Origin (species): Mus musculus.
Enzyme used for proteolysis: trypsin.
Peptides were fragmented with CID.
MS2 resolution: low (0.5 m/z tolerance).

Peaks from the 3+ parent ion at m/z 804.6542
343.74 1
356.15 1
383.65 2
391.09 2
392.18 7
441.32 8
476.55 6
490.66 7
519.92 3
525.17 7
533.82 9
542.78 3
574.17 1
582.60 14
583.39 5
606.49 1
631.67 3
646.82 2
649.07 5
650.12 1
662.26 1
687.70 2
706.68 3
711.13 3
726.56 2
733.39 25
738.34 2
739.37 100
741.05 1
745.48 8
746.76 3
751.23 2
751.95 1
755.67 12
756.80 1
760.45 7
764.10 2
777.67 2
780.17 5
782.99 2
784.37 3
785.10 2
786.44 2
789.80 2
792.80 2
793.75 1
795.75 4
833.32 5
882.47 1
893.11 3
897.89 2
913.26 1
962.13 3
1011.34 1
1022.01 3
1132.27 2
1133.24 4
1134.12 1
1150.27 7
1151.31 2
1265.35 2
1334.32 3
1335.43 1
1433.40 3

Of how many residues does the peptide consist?
A total of 17 residues.

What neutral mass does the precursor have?
The calculation (m/z − 1.00728) × 3 returns 2410.941 Da.

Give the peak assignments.
582.60  b8-H3PO4++
760.45  b10++
392.18  b5-H3PO4++
1150.27  y9+
490.66  b6++
525.17  b7-H3PO4++
833.32  b12-H3PO4++
649.07  y5+
1133.24  y9-NH3+
1334.32  y11-H3PO4+
893.11  y7+
631.67  b8++
711.13  b10-H3PO4++
1433.40  y12-H3PO4+
519.92  y4+
1151.31  y9+ isotope
646.82  b9-H3PO4++
897.89  b13-H3PO4++
391.09  y3+
650.12  y5+ isotope
1335.43  y11-H3PO4+ isotope
1134.12  y9-NH3+ isotope

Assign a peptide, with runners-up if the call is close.
[+229.1629]-NVRS[+79.9663]DVS[+79.9663]DQEEDEESER (confident, 99%)

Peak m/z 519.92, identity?
The ion y4+ accounts for m/z 519.92: the last 4 residues (ESER), charge 1+.

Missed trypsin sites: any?
Cleavage did not occur after R3; the total is 1.

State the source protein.
Pericentriolar material 1 protein (Pcm1, Q9R0L6), residues 1763 to 1779.